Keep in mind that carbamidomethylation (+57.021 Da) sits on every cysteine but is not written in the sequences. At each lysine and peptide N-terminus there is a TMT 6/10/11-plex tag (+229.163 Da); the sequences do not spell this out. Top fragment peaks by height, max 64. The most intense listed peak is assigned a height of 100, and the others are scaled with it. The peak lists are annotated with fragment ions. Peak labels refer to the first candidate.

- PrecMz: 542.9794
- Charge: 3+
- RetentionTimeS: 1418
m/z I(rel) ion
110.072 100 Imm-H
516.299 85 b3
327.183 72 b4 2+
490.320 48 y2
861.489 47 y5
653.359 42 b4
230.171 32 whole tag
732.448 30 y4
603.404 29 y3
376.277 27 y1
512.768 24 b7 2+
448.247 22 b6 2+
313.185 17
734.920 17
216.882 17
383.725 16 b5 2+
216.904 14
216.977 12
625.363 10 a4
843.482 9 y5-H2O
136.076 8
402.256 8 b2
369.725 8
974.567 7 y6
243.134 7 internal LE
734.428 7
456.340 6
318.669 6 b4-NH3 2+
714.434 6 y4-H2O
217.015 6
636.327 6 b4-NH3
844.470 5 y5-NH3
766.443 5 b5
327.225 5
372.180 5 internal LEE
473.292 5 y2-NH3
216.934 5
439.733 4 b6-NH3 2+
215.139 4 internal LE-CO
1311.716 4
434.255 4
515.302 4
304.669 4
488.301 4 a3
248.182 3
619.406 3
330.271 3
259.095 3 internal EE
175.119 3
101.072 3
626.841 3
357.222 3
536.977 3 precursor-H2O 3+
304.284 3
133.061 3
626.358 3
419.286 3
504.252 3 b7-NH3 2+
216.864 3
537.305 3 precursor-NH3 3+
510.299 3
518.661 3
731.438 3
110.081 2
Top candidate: TANHLEELNK [confident]
Modified residues: only the fixed ones; Elemental formula: C65[13C]8H121N17[15N]2O22; Monoisotopic mass: 1625.9143 Da; Precursor mass error: +1.3 ppm; Share of listed intensity explained: 79%; Bond coverage: 8 of 9; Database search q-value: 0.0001; Order not shown by the fragments: T1-A2

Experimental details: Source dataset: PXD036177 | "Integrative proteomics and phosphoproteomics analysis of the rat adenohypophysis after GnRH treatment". Source species: Rattus norvegicus. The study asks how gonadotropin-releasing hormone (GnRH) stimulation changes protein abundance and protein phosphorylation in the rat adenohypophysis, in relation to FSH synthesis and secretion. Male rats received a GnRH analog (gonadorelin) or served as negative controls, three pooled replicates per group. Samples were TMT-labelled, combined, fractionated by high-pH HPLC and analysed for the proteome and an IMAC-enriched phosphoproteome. Conditions of this sample: material: adenohypophysis; multiplexed conditions: negative control and GnRH (gonadorelin) treated. The digestion used trypsin. The fragmentation method was HCD, and the measurements were made on Q Exactive HF.